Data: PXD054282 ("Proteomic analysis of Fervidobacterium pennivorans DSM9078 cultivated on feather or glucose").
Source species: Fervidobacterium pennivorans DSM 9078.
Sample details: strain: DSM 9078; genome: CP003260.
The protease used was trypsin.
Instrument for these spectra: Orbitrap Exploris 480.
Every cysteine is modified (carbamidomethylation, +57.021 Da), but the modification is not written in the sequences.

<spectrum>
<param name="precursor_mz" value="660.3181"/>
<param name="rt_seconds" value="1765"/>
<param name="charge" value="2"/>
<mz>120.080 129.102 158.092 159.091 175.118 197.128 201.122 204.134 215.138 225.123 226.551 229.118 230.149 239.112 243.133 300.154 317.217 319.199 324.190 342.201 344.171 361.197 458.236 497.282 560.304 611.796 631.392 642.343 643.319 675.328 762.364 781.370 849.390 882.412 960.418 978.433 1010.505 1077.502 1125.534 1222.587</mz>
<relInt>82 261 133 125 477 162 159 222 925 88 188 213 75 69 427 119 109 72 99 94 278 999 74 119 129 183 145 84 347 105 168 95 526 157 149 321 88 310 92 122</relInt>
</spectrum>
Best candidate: EIVESSDNEIGK
Reliability: 0.99
Other contenders: none found
Modifications: none; Calculated monoisotopic mass: 1318.6252 Da; Mass error: -2.7 ppm; Bonds covered: 8 of 11; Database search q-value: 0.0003; Protein: sucrose-phosphate synthase (Ferpe_0508, H9UAV3); Organism: Fervidobacterium pennivorans; Neutral mass: 1318.622 Da; Residues whose order the peaks leave open: E1-I2, N8-E9, G11-K12
Labelled peaks: 129.102 is y1-H2O; 201.122 is internal-VE-CO; 204.134 is y2; 215.138 is a2; 225.123 is b2-H2O; 229.118 is internal-VE; 243.133 is b2; 300.154 is internal-EIG; 317.217 is y3; 324.190 is b3-H2O; 342.201 is b3; 560.304 is y5; 675.328 is y6; 762.364 is y7; 849.390 is y8; 960.418 is y9-H2O; 978.433 is y9; 1077.502 is y10